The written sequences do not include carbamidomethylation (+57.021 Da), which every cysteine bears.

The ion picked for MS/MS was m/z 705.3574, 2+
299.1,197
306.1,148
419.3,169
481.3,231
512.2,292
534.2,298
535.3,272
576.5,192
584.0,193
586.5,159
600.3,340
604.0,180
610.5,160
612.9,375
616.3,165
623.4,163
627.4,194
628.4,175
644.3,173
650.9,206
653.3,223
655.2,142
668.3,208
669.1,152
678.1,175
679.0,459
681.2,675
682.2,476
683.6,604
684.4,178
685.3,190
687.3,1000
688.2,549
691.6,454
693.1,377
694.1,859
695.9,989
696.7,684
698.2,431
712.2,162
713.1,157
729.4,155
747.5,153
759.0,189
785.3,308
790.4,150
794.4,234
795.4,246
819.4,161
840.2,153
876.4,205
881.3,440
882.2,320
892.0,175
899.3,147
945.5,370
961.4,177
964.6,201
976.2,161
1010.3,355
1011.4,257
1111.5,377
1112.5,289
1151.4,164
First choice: ANLTESLFDLMR [secure, 99%]
Mods: none | Elemental formula: C61H100N16O20S | Explained intensity: 27% | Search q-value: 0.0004 | Neutral mass: 1408.700 Da
Peaks accounted for:
299.1: b3
306.1: y2
419.3: y3
512.2: b5-NH3
534.2: y4
612.9: y10^2
616.3: b6
681.2: y5
712.2: b7-NH3
729.4: b7
794.4: y6
876.4: b8
881.3: y7
882.2: y7 isotope
1010.3: y8
1011.4: y8 isotope
1111.5: y9
1112.5: y9 isotope

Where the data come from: Enzymatic digestion was performed using trypsin. Fragmentation was done with CID. The fragment scans are low resolution (about ±0.5 m/z).